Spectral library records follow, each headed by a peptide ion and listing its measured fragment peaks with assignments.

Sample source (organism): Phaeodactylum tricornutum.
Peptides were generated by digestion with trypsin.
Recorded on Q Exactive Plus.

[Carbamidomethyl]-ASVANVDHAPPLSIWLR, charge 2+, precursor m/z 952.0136
[136.075, 36]
[143.117, 18]
[159.091, 21] (imm W)
[171.076, 33]
[175.118, 117] (y(1))
[186.087, 29] (internal AN)
[188.102, 21] (a(2))
[198.086, 137] (b(2)-H2O)
[209.102, 28] (internal HA)
[216.097, 85] (b(2))
[253.091, 16] (internal DH)
[269.159, 20]
[285.154, 35] (internal VAN)
[288.202, 23] (y(2))
[297.154, 210] (b(3)-H2O)
[315.165, 76] (b(3))
[324.130, 21] (internal DHA)
[386.202, 102] (b(4))
[400.179, 31] (internal ANVD)
[438.204, 20]
[466.200, 23] (internal NVDH)
[472.248, 15] (a(5))
[474.280, 47] (y(3))
[483.218, 31] (b(5)-NH3)
[491.297, 26] (y(8)++)
[499.251, 18]
[500.244, 112] (b(5))
[501.238, 23] (b(10)-H2O++)
[509.247, 19]
[537.239, 47]
[587.366, 21] (y(4))
[595.340, 17] (y(10)++)
[599.312, 145] (b(6))
[608.275, 38]
[674.398, 39] (y(5))
[707.343, 19]
[714.340, 77] (b(7))
[759.418, 24] (y(13)++)
[794.930, 46] (y(14)++)
[807.471, 18]
[823.401, 87] (a(8))
[833.387, 17] (b(8)-H2O)
[834.370, 24] (b(8)-NH3)
[844.466, 28] (y(15)++)
[851.397, 222] (b(8))
[884.533, 73] (y(7))
[887.978, 23] (y(16)++)
[894.439, 58] (a(9))
[904.421, 26] (b(9)-H2O)
[905.410, 24] (b(9)-NH3)
[922.432, 200] (b(9))
[943.005, 34] (p-H2O++)
[943.502, 55] (p-NH3++)
[963.572, 20] (y(8)-H2O)
[964.559, 54] (y(8)-NH3)
[981.584, 1000] (y(8))
[1052.621, 276] (y(9))
[1189.678, 243] (y(10))
[1287.677, 17] (y(11)-NH3)
[1304.704, 213] (y(11))
[1376.667, 34]
[1403.769, 52] (y(12))
[1517.815, 66] (y(13))
[1588.855, 66] (y(14))
Reliability: 0.85